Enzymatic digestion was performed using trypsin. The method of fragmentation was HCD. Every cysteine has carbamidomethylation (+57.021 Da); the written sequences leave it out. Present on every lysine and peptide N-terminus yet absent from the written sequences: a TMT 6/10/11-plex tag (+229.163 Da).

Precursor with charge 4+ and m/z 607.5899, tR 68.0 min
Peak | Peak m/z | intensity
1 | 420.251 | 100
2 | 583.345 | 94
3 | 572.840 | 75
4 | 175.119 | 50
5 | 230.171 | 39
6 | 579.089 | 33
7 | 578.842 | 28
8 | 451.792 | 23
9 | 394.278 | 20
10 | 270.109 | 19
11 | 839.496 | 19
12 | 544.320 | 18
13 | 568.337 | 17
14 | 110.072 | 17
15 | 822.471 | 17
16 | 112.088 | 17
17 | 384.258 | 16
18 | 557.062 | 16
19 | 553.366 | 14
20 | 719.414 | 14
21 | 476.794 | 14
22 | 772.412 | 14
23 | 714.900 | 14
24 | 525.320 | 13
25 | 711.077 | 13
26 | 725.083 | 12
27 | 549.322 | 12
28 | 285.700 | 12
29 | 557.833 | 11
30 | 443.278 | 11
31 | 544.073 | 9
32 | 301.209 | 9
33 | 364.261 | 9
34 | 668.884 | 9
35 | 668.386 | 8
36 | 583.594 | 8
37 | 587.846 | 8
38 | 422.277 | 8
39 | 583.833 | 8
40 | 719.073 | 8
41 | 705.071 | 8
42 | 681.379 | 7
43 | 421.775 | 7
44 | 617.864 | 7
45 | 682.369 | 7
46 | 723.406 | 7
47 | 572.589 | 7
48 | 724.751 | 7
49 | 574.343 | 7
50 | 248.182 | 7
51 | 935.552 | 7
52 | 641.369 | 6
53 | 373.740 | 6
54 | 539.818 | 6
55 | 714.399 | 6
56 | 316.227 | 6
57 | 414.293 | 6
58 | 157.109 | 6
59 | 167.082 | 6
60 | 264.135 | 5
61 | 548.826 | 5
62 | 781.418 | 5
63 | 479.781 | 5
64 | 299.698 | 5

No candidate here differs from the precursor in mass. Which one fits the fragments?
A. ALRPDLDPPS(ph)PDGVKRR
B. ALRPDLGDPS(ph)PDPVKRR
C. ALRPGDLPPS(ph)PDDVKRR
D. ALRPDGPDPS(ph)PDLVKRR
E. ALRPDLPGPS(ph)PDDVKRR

Answer: C (ALRPGDLPPS(ph)PDDVKRR).

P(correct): 0.99
Labelled peaks: 112.088 = imm R-NH3; 157.109 = y1-H2O+; 175.119 = y1+; 230.171 = tag ion; 270.109 = internal PGD; 285.700 = b3++; 301.209 = b1+; 394.278 = y4++; 414.293 = b2+; 420.251 = b6++; 443.278 = y5-NH3++; 451.792 = y5++; 476.794 = b7++; 525.320 = b8++; 548.826 = y7-H2O++; 549.322 = y7-NH3++; 553.366 = b3-NH3+; 557.833 = y7++; 714.399 = b12-H3PO4++; 822.471 = b6-NH3+; 839.496 = b6+; 935.552 = b7-NH3+